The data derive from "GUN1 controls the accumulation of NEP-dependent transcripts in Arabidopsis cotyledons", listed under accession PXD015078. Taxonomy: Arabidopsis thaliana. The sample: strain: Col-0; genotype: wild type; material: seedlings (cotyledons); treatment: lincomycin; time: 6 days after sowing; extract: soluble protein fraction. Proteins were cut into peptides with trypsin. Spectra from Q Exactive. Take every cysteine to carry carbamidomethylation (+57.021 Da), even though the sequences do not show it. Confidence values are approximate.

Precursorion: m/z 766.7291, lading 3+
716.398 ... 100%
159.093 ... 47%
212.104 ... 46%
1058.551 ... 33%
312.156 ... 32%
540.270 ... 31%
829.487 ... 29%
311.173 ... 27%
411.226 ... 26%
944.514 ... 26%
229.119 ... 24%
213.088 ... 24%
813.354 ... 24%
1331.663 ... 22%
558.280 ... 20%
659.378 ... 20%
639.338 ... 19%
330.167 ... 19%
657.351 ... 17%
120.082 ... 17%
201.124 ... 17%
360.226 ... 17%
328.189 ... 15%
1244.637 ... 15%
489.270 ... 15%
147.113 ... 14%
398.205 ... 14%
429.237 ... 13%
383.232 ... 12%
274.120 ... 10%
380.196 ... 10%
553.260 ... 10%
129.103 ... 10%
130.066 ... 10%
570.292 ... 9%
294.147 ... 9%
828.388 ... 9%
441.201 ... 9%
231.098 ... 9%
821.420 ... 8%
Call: ETVVEVPNVSWNDIGGLENVK
Estimated confidence: 0.99
Runners-up: n/a
PTMs: none
Chemical formula: C101H160N26O35
Mass error: +5.0 ppm
Bond coverage: 15 of 20
Fragment matches: y7 = 716.398 | Imm-W = 159.093 | internal-PN = 212.104 | y10 = 1058.551 | b3-H2O = 312.156 | b5-H2O = 540.270 | y8 = 829.487 | internal-VPN = 311.173 | b4-H2O = 411.226 | y9 = 944.514 | internal-VE = 229.119 | b2-H2O = 213.088 | y12 = 1331.663 | b5 = 558.280 | y6 = 659.378 | b6-H2O = 639.338 | b3 = 330.167 | b6 = 657.351 | internal-TV = 201.124 | y3 = 360.226 | internal-VVE = 328.189 | y11 = 1244.637 | y4 = 489.270 | y1 = 147.113 | internal-PNVS = 398.205 | b4 = 429.237 | internal-SW = 274.120 | y1-H2O = 129.103 | b2 = 231.098 | y15++ = 821.420